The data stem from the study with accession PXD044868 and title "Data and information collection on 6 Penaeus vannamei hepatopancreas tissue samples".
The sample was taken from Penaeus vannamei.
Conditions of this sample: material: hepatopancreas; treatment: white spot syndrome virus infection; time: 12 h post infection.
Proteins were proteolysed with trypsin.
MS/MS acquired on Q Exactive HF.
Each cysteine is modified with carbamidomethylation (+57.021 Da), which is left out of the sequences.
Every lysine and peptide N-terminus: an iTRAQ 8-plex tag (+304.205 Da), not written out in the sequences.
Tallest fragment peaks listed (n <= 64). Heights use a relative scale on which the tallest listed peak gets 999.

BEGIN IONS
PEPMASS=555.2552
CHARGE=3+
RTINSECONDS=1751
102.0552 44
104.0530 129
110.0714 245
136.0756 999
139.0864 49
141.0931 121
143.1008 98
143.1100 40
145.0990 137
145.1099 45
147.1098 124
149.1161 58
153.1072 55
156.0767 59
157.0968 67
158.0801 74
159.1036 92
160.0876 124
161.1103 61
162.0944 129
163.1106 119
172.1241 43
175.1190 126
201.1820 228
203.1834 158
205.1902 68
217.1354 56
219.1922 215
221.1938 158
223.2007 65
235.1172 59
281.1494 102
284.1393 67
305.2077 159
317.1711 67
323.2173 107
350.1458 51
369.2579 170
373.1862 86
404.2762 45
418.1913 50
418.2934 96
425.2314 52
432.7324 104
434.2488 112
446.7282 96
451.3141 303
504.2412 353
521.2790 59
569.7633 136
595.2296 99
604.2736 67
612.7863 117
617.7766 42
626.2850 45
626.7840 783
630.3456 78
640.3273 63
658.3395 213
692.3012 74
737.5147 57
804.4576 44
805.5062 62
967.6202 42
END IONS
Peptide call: ESHPHDMNMYV [0.99]
Modifications: only the fixed ones; Calculated monoisotopic mass: 1662.7437 Da; Error: +0.0 ppm; Specificity: one end was not made by the enzyme
Marked peaks: 102.0552 -> E immonium; 104.0530 -> M immonium; 110.0714 -> H immonium; 136.0756 -> Y immonium; 235.1172 -> internal HP; 281.1494 -> y2; 305.2077 -> whole tag; 434.2488 -> b1; 446.7282 -> b5²⁺; 504.2412 -> b6²⁺; 521.2790 -> b2; 569.7633 -> b7²⁺; 617.7766 -> b8-H2O²⁺; 626.7840 -> b8²⁺; 630.3456 -> a3; 640.3273 -> b3-H2O; 658.3395 -> b3; 692.3012 -> b9²⁺